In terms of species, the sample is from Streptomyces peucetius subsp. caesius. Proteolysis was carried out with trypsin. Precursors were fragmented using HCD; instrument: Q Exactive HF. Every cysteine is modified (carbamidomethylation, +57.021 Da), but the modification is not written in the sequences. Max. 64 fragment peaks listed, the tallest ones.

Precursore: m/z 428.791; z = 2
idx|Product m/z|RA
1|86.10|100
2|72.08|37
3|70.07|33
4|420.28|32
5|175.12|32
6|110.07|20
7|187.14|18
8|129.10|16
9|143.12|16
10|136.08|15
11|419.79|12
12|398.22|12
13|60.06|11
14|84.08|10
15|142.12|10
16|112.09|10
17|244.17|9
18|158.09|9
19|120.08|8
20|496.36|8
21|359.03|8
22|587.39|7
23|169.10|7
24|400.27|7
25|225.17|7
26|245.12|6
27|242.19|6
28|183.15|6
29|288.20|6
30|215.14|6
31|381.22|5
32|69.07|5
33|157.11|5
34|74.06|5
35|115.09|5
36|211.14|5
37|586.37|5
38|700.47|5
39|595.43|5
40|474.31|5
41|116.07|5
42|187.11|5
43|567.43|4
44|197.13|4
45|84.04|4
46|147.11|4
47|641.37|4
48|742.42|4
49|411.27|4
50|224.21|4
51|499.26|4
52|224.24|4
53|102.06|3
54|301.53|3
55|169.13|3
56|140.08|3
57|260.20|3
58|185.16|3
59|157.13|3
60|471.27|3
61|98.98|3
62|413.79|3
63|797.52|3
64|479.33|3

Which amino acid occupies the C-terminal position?
Arginine [R].

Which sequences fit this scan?
1. RLLLVSR, probability 99%

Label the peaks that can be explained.
175.12 (y1), 474.31 (y4), 587.39 (y5), 700.47 (y6), 496.36 (b4), 595.43 (b5), 157.11 (y1-H2O), 158.09 (y1-NH3), 245.12 (y2-NH3), 479.33 (b4-NH3), 567.43 (a5), 419.79 (p-H2O++), 420.28 (p-NH3++), 169.10 (int. VS-H2O), 187.11 (int. VS), 72.08 (V immonium), 86.10 (L/I immonium), 112.09 (R-NH3 immonium)

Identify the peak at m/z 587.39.
m/z 587.39 corresponds to y5, i.e. the last 5 residues (LLVSR), charge 1+.

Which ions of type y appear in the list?
y1, y4, y5 and y6.